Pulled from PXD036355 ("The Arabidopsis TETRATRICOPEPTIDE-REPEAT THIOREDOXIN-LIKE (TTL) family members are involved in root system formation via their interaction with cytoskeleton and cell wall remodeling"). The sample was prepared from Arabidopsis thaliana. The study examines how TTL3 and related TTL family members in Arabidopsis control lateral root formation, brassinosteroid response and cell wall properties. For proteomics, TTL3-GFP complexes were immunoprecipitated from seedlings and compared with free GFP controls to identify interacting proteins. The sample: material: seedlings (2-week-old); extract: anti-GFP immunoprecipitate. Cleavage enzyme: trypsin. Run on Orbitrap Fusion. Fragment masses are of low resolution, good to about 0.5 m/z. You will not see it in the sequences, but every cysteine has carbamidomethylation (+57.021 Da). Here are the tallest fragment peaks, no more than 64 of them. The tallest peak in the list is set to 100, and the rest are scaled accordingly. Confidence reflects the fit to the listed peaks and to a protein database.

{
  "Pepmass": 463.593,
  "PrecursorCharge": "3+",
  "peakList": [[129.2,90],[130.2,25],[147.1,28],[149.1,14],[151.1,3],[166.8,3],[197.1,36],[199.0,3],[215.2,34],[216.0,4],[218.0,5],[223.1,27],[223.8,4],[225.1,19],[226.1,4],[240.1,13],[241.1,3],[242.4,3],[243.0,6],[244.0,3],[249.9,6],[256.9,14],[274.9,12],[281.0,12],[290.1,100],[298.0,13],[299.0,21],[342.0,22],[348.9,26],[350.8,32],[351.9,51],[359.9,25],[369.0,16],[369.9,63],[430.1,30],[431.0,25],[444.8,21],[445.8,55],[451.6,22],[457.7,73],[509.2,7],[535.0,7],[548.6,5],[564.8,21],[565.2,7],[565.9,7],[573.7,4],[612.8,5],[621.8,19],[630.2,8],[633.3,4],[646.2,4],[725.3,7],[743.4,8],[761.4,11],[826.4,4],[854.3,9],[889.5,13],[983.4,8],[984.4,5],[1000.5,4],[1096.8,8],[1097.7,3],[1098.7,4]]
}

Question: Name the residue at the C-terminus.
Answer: K = lysine.

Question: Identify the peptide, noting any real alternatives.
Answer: EEGTTKITATPIK
Confidence: 95%

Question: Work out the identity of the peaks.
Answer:
  129.2 y1-H2O
  147.1 y1
  298.0 b3-H2O
  457.7 precursor-H2O^3
  565.2 b11^2
  646.2 b6
  743.4 y7

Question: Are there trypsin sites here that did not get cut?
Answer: The enzyme failed to cut after K6, giving a count of 1.